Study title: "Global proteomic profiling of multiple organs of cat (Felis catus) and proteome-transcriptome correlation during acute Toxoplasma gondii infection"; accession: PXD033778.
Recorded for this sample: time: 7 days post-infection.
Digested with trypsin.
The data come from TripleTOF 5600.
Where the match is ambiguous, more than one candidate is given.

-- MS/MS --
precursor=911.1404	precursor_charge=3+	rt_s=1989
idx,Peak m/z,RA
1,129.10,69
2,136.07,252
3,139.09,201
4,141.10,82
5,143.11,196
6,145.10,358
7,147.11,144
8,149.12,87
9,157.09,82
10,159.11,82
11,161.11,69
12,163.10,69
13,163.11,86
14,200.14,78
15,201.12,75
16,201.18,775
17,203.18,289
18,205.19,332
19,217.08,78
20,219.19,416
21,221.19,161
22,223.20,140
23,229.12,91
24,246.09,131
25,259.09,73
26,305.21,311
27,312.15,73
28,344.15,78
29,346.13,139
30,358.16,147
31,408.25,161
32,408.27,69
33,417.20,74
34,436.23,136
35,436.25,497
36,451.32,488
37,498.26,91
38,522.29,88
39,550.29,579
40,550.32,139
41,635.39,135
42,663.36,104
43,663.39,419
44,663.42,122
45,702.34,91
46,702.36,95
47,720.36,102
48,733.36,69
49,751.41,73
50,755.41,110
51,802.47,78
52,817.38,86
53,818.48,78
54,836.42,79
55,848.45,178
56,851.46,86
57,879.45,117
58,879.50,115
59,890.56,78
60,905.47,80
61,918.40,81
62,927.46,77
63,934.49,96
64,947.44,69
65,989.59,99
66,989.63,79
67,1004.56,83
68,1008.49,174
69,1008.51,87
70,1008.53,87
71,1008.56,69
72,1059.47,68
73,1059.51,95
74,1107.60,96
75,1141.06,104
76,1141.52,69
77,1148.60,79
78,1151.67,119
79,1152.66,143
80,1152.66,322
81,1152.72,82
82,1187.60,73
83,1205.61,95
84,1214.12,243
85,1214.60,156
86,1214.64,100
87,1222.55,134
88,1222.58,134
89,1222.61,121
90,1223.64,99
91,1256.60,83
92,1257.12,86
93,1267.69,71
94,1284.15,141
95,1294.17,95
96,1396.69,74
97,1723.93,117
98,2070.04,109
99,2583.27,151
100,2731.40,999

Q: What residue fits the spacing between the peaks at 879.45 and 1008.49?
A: Between the peaks lies a gap of 129.04, matching glutamate (E), for which the residue mass is 129.04.

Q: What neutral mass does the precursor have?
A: 2730.399 Da, which is the difference m/z − 1.00728 multiplied by 3.

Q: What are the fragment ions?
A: 136.07 Y immonium, 305.21 tag ion, 344.15 internal-EVD, 346.13 internal-SEE, 358.16 internal-EEV, 408.27 a1+, 436.25 b1+, 451.32 y1+, 522.29 a2+, 550.29 b2+, 635.39 a3+, 663.39 b3+, 755.41 y10++, 802.47 y4-NH3+, 851.46 a5+, 879.45 b5+, 905.47 p-NH3+++, 989.59 y6+, 1008.49 b6+, 1141.06 b17++, 1148.60 y17++, 1152.66 y7+, 1222.58 b8+, 1267.69 y8+, 1723.93 y12+, 2731.40 p+

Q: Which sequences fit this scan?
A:
* [iTRAQ8plex]-MNLSEEVDLEDYVARPDK[iTRAQ8plex] - 99%

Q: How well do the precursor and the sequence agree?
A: theoretical_mz=911.1405; error=-0.1 ppm.

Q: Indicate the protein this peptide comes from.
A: AAA+ ATPase domain-containing protein (PSMC4, A0ABI8AID0), residues 384 to 401.